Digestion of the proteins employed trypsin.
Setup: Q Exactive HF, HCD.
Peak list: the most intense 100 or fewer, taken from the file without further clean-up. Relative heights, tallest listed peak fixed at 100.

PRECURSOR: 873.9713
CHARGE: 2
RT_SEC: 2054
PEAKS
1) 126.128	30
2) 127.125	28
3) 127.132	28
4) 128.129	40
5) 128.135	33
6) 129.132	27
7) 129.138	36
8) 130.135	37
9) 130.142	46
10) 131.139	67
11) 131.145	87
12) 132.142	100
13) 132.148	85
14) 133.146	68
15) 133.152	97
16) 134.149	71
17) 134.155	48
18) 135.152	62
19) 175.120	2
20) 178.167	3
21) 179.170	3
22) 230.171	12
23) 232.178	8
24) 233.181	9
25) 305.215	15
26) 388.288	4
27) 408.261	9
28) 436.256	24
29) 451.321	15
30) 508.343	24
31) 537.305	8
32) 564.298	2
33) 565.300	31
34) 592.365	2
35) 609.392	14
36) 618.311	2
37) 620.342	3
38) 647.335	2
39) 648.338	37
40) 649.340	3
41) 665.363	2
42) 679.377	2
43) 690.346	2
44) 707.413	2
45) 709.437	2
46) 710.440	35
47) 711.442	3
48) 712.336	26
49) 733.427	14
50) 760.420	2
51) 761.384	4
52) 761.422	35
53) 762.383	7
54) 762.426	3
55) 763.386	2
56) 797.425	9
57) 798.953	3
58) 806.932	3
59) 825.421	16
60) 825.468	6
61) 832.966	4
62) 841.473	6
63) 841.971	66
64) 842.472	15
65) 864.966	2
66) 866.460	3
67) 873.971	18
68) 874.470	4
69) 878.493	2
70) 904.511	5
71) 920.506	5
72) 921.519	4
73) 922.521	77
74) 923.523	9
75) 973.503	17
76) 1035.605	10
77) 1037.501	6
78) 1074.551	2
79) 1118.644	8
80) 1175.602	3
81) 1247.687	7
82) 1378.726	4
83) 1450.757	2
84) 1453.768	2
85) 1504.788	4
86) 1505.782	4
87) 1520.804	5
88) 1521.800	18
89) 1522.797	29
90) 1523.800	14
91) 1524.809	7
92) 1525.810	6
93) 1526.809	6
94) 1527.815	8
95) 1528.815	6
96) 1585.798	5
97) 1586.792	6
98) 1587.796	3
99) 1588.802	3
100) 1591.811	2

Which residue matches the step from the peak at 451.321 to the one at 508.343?
Gap: 57.022 | Match: glycine (G) | Residue mass: 57.021

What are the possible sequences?
  [TMTpro]-MEM[Oxidation]LPDTTGK[TMTpro] (0.99)

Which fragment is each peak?
451.32 y1
508.34 y2
609.39 y3
710.44 y4
825.47 y5
922.52 y6
1035.61 y7
436.26 b1
565.30 b2
712.34 b3
825.42 b4
1037.50 b6
592.37 y3-NH3
904.51 y6-H2O
1118.64 y8-CH4SO
1247.69 y9-CH4SO
647.34 y9-H2O^2
648.34 b3-CH4SO
761.42 b4-CH4SO
973.50 b6-CH4SO
1074.55 b7-CH4SO
1175.60 b8-CH4SO
408.26 a1
537.31 a2
797.43 a4
841.97 precursor-CH4SO^2
864.97 precursor-H2O^2
873.97 precursor^2
305.22 cleaved tag
126.13 tag reporter
127.13 tag reporter
127.13 tag reporter
128.13 tag reporter
128.14 tag reporter
129.13 tag reporter
129.14 tag reporter
130.14 tag reporter
130.14 tag reporter
131.14 tag reporter
131.15 tag reporter
132.14 tag reporter
132.15 tag reporter
133.15 tag reporter
133.15 tag reporter
134.15 tag reporter
134.16 tag reporter
135.15 tag reporter
649.34 b3-CH4SO iso1
711.44 y4 iso1
762.43 b4-CH4SO iso1
842.47 precursor-CH4SO^2 iso1
874.47 precursor^2 iso1
923.52 y6 iso1

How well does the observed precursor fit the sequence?
Theoretical m/z 873.9667; mass error +5.2 ppm.

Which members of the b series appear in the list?
b1, b2, b3, b4 and b6.

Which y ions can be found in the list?
y1, y2, y3, y4, y5, y6 and y7.

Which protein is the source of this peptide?
Synaptopodin-2 (Synpo2, Q91YE8), residues 474 to 483.